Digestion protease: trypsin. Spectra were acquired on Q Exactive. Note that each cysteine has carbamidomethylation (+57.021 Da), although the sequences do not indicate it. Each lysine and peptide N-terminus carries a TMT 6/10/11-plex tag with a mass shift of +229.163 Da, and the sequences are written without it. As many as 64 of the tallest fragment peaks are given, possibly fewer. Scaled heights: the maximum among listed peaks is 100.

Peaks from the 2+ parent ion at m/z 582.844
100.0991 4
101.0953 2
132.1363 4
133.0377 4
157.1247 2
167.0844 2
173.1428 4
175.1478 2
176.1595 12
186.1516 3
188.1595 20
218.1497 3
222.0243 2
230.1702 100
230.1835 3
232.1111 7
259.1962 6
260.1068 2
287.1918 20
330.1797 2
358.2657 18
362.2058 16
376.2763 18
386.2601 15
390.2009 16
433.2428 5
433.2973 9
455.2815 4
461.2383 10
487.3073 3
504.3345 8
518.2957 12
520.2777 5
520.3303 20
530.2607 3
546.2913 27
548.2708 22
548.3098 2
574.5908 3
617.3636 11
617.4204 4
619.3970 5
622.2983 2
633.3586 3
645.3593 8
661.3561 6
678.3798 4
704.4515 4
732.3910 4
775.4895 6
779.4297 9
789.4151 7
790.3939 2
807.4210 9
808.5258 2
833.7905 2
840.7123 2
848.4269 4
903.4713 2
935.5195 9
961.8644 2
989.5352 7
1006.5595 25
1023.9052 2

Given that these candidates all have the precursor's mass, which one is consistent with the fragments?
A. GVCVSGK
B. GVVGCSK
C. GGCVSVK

Option A: GVCVSGK.

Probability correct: 0.99
Peak assignments: 376.28 (y1), 433.30 (y2), 520.33 (y3), 619.40 (y4), 779.43 (y5), 287.19 (b1), 386.26 (b2), 546.29 (b3), 645.36 (b4), 732.39 (b5), 789.42 (b6), 259.20 (a1), 358.27 (a2), 518.30 (a3), 617.36 (a4), 230.17 (whole tag)